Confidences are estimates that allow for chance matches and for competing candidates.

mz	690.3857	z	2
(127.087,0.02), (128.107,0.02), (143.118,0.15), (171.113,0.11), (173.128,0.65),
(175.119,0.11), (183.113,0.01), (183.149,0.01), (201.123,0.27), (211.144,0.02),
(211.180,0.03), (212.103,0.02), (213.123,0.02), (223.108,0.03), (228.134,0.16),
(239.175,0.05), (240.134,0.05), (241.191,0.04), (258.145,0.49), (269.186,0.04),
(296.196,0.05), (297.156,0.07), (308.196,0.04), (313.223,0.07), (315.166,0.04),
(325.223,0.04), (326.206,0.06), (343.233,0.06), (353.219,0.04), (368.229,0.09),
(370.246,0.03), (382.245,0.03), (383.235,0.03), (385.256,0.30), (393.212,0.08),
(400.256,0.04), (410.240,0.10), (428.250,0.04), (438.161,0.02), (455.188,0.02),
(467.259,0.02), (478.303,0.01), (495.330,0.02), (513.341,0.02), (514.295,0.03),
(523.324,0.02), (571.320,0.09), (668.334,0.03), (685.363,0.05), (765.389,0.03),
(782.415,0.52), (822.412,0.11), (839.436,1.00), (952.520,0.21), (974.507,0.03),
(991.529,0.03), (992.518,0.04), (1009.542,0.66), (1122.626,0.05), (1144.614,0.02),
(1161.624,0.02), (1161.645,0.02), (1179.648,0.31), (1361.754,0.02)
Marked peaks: 175.119 [y1+], 385.256 [y3+], 514.295 [y4+], 571.320 [y5+], 685.363 [y6+], 782.415 [y7+], 839.436 [y8+], 952.520 [y9+], 1009.542 [y10+], 1122.626 [y11+], 1179.648 [y12+], 201.123 [b2+], 258.145 [b3+], 428.250 [b5+], 368.229 [y3-NH3+], 668.334 [y6-NH3+], 765.389 [y7-NH3+], 822.412 [y8-NH3+], 991.529 [y10-H2O+], 992.518 [y10-NH3+], 1161.645 [y12-H2O+], 183.113 [b2-H2O+], 240.134 [b3-H2O+], 353.219 [b4-H2O+], 410.240 [b5-H2O+], 523.324 [b6-H2O+], 173.128 [a2+], 400.256 [a5+], 143.118 [internal-IG-CO], 171.113 [internal-IG], 183.149 [internal-PL-CO], 211.144 [internal-PL], 212.103 [internal-PN], 228.134 [internal-GLG]
Peptide: SIGLGLGPNGEPLR
How sure: very high, 99%
Also possible: nothing close
PTMs: none
Formula: C60H102N18O19
Monoisotopic mass: 1378.7569 Da
Error: -0.0 ppm
Matched intensity: 85%
Backbone bonds with an ion: 11 of 13
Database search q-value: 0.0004
Precursor neutral mass: 1378.757 Da

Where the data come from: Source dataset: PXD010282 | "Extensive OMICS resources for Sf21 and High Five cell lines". Species listed for the study: Spodoptera frugiperda and Trichoplusia ni. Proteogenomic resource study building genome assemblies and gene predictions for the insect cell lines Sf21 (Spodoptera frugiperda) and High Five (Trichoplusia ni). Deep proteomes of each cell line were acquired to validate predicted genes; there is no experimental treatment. The sample: strain: Sf21; material: cells; extract: tryptic peptides, high pH reversed-phase prefractionated; method: MaxQuant Andromeda peak list, HCD FTMS. The enzyme used for digestion was trypsin. Peaks come from MaxQuant's processed lists, in which most multiply charged fragments are given as 1+.